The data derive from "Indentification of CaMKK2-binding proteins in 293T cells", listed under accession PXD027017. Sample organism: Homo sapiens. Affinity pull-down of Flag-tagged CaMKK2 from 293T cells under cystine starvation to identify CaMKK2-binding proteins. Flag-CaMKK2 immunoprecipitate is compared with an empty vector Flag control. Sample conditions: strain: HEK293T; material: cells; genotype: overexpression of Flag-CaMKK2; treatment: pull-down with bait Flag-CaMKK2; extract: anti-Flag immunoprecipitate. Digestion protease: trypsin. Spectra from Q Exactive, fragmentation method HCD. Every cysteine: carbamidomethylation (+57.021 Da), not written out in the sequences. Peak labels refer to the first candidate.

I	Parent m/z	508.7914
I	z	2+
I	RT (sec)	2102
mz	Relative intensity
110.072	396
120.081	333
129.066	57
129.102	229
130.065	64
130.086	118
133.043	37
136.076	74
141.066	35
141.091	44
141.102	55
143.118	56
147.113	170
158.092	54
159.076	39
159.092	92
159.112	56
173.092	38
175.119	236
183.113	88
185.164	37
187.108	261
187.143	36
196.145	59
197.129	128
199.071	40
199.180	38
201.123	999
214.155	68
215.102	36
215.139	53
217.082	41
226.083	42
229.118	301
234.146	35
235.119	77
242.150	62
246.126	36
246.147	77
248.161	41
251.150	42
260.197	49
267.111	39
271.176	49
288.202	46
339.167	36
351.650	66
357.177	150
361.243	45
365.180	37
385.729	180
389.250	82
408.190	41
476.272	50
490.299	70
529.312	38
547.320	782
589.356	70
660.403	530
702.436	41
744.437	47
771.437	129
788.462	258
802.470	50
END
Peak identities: 175.119 (y1 +R) | 288.202 (y2 +L) | 389.250 (y3 +T) | 490.299 (y4 +T) | 547.320 (y5 +G) | 660.403 (y6 +I) | 788.462 (y7 +Q) | 229.118 (b2 +DL) | 357.177 (b3 +Q) | 158.092 (y1-17) | 271.176 (y2-17) | 529.312 (y5-18) | 771.437 (y7-17) | 385.729 (y7-18(2+)) | 339.167 (b3-18) | 201.123 (a2) | 141.066 (int. GT-18) | 159.076 (int. GT) | 187.143 (int. TL-28) | 197.129 (int. TL-18) | 214.155 (int. LQ-28) | 215.139 (int. TL) | 242.150 (int. LQ)
Proposed peptides:
  DLQIGTTLR (confidence 99%)
Monoisotopic mass: 1015.5662 Da
Precursor error: +2.0 ppm
Intensity explained: 57%
Protein match: Ubiquitin carboxyl-terminal hydrolase 8 (USP8, P40818)
Position in protein: 267-275
Taxon: Homo sapiens
Observed mass: 1015.568 Da